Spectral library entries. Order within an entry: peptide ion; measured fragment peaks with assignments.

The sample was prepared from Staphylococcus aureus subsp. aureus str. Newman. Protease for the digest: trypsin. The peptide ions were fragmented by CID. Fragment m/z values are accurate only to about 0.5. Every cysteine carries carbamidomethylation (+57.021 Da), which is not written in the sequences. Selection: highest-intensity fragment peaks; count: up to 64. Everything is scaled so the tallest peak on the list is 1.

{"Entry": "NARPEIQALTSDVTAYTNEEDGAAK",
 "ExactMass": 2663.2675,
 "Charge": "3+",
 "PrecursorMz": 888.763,
 "data": [[582.86,0.105],[624.75,0.093],[640.14,0.119,"b12-H2O++"],[649.05,0.129,"b12++"],[676.09,0.082,"y13-H2O++"],[693.42,0.083],[698.56,0.162,"b13++"],[708.18,0.078],[716.63,0.100],[719.40,0.085,"y7"],[726.54,0.145],[740.11,0.328,"b14-H2O++"],[749.16,0.405,"b14++"],[758.04,0.081],[766.74,0.154],[775.43,0.344],[776.07,0.354],[781.80,0.105],[784.81,0.633,"b15++"],[794.37,0.072],[797.48,0.098],[804.82,0.090],[810.55,0.086],[833.45,0.488,"y8"],[834.42,0.092,"y8 iso1"],[848.11,0.070],[857.26,0.362,"b16-H2O++"],[860.60,0.087],[866.22,0.584,"b16++"],[868.35,0.079],[869.05,0.138],[871.66,0.087],[877.09,0.396],[907.90,0.105],[910.66,0.187],[916.73,0.394,"b17++"],[928.56,0.079,"y18++"],[934.55,0.514,"y9"],[935.46,0.121,"y9 iso1"],[973.78,0.148,"b18++"],[993.64,0.138,"b9"],[1029.73,0.071],[1038.19,0.151,"b19++"],[1057.53,0.077],[1079.61,0.127],[1094.73,0.081,"b10"],[1095.84,0.098],[1097.59,1.000,"y10"],[1098.59,0.220,"y10 iso1"],[1102.89,0.308,"b20++"],[1150.84,0.109],[1160.68,0.117],[1168.68,0.315,"y11"],[1189.12,0.137],[1215.48,0.142],[1216.52,0.072],[1224.41,0.560,"b23++"],[1250.92,0.154,"b24-H2O++"],[1251.78,0.090],[1259.87,0.269,"b24++"],[1263.39,0.070],[1269.64,0.186,"y12"],[1296.64,0.075,"b12"],[1395.94,0.072,"b13"]]}
Match probability: 99%

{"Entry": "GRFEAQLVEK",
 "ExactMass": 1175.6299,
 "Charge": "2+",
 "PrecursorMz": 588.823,
 "data": [[240.10,0.081],[244.12,0.042],[258.19,0.209,"y2-H2O"],[276.18,0.141,"y2"],[345.30,0.038],[371.17,0.034],[375.19,0.138,"y3"],[376.16,0.031,"y3 iso1"],[378.99,0.049],[392.99,0.138],[401.75,0.089,"b7++"],[430.31,0.041],[442.34,0.039],[451.61,0.040],[488.34,0.102,"y4"],[489.32,0.044,"y4 iso1"],[490.29,0.130,"b4"],[500.30,0.031],[515.89,0.045],[517.29,0.255],[524.15,0.035],[529.21,0.168],[544.34,0.058,"b5-NH3"],[545.35,0.038],[547.23,0.032],[552.05,0.034],[553.10,0.090],[556.63,0.030],[561.33,0.062,"b5"],[562.54,0.038],[567.12,0.037],[570.53,0.159],[571.32,0.305],[571.93,0.112],[576.81,0.037],[579.66,0.261],[580.34,0.105],[616.46,0.032,"y5"],[630.35,0.124],[642.27,0.105],[643.45,0.029],[687.47,0.120,"y6"],[688.46,0.057,"y6 iso1"],[689.39,0.309,"b6"],[690.42,0.087,"b6 iso1"],[701.54,0.050],[774.46,0.096,"a7"],[802.49,0.558,"b7"],[803.53,0.187,"b7 iso1"],[815.57,0.043],[816.50,0.046,"y7"],[873.59,0.135,"a8"],[874.56,0.035],[884.54,0.032,"b8-NH3"],[885.53,0.038],[901.51,1.000,"b8"],[902.58,0.329,"b8 iso1"],[933.56,0.031],[962.96,0.033],[963.60,0.091,"y8"],[964.63,0.057,"y8 iso1"],[1030.60,0.543,"b9"],[1031.59,0.177,"b9 iso1"],[1048.64,0.077]]}
Match probability: 99%

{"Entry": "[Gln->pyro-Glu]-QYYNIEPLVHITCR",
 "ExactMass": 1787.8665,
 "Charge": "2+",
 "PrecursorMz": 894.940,
 "data": [[278.11,0.043],[346.24,0.036],[357.11,0.016],[410.23,0.025,"a3"],[436.21,0.091,"y3"],[437.40,0.021,"y3 iso1"],[438.17,0.046,"b3"],[475.15,0.015],[498.28,0.047,"y8++"],[503.19,0.025],[507.24,0.046],[524.24,0.027,"a4"],[549.38,0.079,"y4"],[552.20,0.173,"b4"],[553.59,0.076],[563.01,0.027,"y9++"],[601.56,0.021],[619.50,0.048,"y10++"],[620.34,0.089],[621.36,0.020],[637.27,0.079,"a5"],[664.68,0.026],[665.34,0.418,"b5"],[666.37,0.099,"b5 iso1"],[668.38,0.021,"y5-H2O"],[676.67,0.072,"y11++"],[686.40,0.431,"y5"],[687.40,0.112,"y5 iso1"],[749.28,0.018],[758.26,0.043],[777.24,0.084,"b6-NH3"],[778.27,0.031,"b6-NH3 iso1"],[785.48,0.124,"y6"],[786.47,0.063,"y6 iso1"],[794.46,0.068,"b6"],[795.56,0.023,"b6 iso1"],[842.80,0.022],[860.60,0.023],[873.80,0.022],[877.38,0.024],[878.17,0.019],[886.33,0.097,"precursor-H2O++"],[887.03,0.016],[976.67,0.017],[977.73,0.015],[978.57,0.016],[995.64,1.000,"y8"],[996.63,0.406,"y8 iso1"],[997.45,0.025],[1086.02,0.017],[1089.71,0.017],[1106.65,0.049,"y9-H2O"],[1107.66,0.021],[1124.70,0.407,"y9"],[1125.71,0.165,"y9 iso1"],[1134.54,0.017],[1213.07,0.023],[1213.77,0.016],[1237.84,0.040,"y10"],[1238.83,0.018,"y10 iso1"],[1240.63,0.064,"b10"],[1241.67,0.031,"b10 iso1"],[1353.86,0.064,"b11"],[1354.88,0.037,"b11 iso1"]]}
Match probability: 99%